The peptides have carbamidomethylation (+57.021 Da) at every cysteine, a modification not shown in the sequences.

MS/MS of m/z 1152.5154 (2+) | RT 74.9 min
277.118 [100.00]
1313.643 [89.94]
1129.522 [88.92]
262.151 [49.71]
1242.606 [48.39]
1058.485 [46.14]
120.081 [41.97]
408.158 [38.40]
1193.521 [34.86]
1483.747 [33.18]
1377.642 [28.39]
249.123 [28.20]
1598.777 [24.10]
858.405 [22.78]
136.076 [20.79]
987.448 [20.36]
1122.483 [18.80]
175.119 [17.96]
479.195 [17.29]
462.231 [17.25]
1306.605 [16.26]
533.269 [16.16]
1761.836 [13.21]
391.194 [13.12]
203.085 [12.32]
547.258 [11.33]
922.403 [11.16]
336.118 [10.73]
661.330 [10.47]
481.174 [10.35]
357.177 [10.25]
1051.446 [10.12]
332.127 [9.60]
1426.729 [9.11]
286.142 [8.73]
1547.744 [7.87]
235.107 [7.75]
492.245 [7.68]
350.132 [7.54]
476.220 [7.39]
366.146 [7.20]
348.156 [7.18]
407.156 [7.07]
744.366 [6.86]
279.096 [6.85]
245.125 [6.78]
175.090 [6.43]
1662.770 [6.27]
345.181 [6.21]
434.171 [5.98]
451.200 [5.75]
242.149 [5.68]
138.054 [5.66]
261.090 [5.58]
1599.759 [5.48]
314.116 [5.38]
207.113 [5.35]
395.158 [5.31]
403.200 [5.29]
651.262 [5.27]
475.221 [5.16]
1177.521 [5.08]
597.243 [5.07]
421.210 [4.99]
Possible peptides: {"FEMAYDGIAIAAENM[+15.9949]QAAESR": "almost certain, 99%"}
Mods: oxidation on M15
Chemical formula: C97H150N26O35S2
Precursor error: -1.6 ppm
Share of listed intensity explained: 92%
Backbone bonds with an ion: 17 of 20
From protein: Flagellin (TDE_1475, Q73MN3)
Organism: Treponema denticola
Neutral mass: 2303.016 Da
Order not shown by the fragments: F1-E2, G7-I8, N14-M15
Fragment annotation:
m/z 120.081: imm F
m/z 136.076: imm Y
m/z 175.090: internal-MA-CO
m/z 175.119: y1
m/z 203.085: internal-MA
m/z 207.113: internal-AY-CO
m/z 235.107: internal-AY
m/z 242.149: internal-GIA
m/z 245.125: y2-NH3
m/z 249.123: a2
m/z 261.090: internal-EM
m/z 262.151: y2
m/z 277.118: b2
m/z 279.096: internal-YD
m/z 286.142: internal-DGI
m/z 314.116: internal-EMA-H2O
m/z 332.127: internal-EMA
m/z 336.118: internal-YDG
m/z 350.132: internal-AYD
m/z 357.177: internal-DGIA
m/z 366.146: internal-MAY
m/z 391.194: y3
m/z 407.156: internal-AYDG
m/z 408.158: b3
m/z 451.200: a4
m/z 462.231: y4
m/z 479.195: b4
m/z 481.174: internal-MAYD
m/z 533.269: y5
m/z 661.330: y6
m/z 744.366: y7-CH4SO
m/z 858.405: y8-CH4SO
m/z 922.403: y8
m/z 987.448: y9-CH4SO
m/z 1051.446: y9
m/z 1058.485: y10-CH4SO
m/z 1122.483: y10
m/z 1129.522: y11-CH4SO
m/z 1193.521: y11
m/z 1242.606: y12-CH4SO
m/z 1306.605: y12
m/z 1313.643: y13-CH4SO
m/z 1377.642: y13
m/z 1426.729: y14-CH4SO
m/z 1483.747: y15-CH4SO
m/z 1547.744: y15
m/z 1598.777: y16-CH4SO
m/z 1662.770: y16
m/z 1761.836: y17-CH4SO

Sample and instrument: Source organism: Treponema denticola ATCC 35405. Proteins were subjected to digestion with trypsin. The peptides were measured on Q Exactive.